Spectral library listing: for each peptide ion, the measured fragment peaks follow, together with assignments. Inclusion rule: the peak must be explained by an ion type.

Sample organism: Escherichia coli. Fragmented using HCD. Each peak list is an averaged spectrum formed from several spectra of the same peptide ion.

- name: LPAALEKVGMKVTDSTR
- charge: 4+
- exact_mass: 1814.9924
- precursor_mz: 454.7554
141.102 <69> PA-CO internal
169.098 <61> PA internal
175.120 <48> y1
183.150 <27> a2
240.135 <61> PAA internal
363.199 <60> y3
403.722 <14> y7^2+
426.484 <83> y16^4+
426.736 <76> y16^4+ isotope
478.226 <21> y4
497.753 <48> y9^2+
512.281 <25> y14^3+
535.961 <32> y15^3+
536.295 <50> y15^3+ isotope
547.291 <39> y10^2+
568.311 <92> y16^3+
579.273 <100> y5
611.331 <33> y11^2+
675.853 <43> y12^2+
678.337 <57> y6
679.350 <27> y6 isotope
723.384 <23> y13-H2O^2+
732.401 <38> y13^2+
767.916 <70> y14^2+
803.437 <48> y15^2+
803.935 <58> y15^2+ isotope
806.433 <17> y7
994.493 <28> y9
Probability: 0.99

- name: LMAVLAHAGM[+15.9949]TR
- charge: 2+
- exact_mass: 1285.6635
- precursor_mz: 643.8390
110.070 <32> Imm-H
175.117 <47> y1
217.135 <54> a2
245.129 <69> b2
316.165 <100> b3
551.259 <54> y5
624.315 <46> y6-CH4SO
688.313 <93> y6
695.352 <59> y7-CH4SO
759.348 <87> y7
808.440 <58> y8-CH4SO
872.431 <87> y8
Probability: 0.99

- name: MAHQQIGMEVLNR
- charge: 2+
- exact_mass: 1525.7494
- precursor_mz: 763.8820
175.119 <44> y1
289.162 <12> y2
322.134 <21> b3-H2O
340.143 <66> b3
468.203 <25> b4
473.239 <20> MEVL internal
501.315 <17> y4
585.309 <12> y10-H2O^2+
596.263 <29> b5
662.843 <62> y11^2+
709.342 <14> b6
755.376 <19> precursor-NH3^2+
818.421 <100> y7
931.505 <60> y8
1059.564 <77> y9
1170.591 <23> y10-NH3
1187.621 <73> y10
Probability: 0.99